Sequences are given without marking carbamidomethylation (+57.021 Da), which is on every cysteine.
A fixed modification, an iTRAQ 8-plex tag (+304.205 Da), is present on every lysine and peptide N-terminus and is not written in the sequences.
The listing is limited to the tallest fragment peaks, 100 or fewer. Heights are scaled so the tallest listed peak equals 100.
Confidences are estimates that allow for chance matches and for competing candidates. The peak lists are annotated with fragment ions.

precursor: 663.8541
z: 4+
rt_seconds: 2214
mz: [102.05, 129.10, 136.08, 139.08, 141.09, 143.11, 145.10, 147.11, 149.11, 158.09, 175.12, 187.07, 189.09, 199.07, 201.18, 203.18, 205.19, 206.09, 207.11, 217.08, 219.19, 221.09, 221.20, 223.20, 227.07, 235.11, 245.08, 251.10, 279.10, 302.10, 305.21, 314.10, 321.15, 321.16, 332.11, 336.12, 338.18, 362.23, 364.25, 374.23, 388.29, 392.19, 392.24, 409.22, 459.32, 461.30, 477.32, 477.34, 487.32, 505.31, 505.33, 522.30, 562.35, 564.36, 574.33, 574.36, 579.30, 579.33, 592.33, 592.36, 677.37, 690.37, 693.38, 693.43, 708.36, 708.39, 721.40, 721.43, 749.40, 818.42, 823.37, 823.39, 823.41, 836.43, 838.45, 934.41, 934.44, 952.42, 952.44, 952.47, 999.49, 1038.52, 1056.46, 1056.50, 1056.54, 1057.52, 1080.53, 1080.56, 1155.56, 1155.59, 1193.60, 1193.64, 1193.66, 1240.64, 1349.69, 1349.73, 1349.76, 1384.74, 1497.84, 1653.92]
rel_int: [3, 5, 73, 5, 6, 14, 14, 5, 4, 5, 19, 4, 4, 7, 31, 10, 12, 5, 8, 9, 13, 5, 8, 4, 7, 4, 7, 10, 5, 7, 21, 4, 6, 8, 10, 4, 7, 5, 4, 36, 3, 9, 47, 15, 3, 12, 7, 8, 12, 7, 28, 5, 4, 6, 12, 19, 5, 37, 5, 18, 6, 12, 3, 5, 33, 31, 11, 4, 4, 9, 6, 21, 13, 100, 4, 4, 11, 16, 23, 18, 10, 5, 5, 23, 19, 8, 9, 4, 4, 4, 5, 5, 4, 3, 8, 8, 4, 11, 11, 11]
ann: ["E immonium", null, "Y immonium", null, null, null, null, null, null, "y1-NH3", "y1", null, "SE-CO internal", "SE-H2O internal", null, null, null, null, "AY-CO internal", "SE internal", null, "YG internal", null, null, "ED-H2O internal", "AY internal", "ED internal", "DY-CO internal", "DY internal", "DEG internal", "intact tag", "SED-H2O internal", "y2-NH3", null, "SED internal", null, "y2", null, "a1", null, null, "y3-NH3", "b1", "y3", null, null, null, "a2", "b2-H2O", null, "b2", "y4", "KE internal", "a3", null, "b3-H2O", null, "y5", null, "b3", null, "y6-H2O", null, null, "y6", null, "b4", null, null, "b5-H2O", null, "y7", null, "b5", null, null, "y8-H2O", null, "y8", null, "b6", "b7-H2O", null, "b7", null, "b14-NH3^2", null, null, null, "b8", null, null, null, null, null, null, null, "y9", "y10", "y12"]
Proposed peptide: SLSEDYGVLKEDEGIAYR
P(correct): 0.99
Modifications: only the fixed ones; Molecular formula: C103[13C]14H186N28[15N]2O39; Explained intensity: 63%; Backbone bonds with an ion: 17 of 17; Protein: Peroxiredoxin-2 (PRDX2, A0ABI8ARQ5); Protein positions: 110-127; Order not fixed by the main ion series: none

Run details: Sampled organism(s): Felis catus. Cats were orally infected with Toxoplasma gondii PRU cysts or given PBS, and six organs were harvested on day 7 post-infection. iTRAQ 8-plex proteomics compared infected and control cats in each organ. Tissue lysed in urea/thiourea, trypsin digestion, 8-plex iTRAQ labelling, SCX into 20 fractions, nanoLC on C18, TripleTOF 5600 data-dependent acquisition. Conditions of this sample: time: 7 days post-infection. The digest was prepared with trypsin. Measurements were performed with TripleTOF 5600 as the instrument.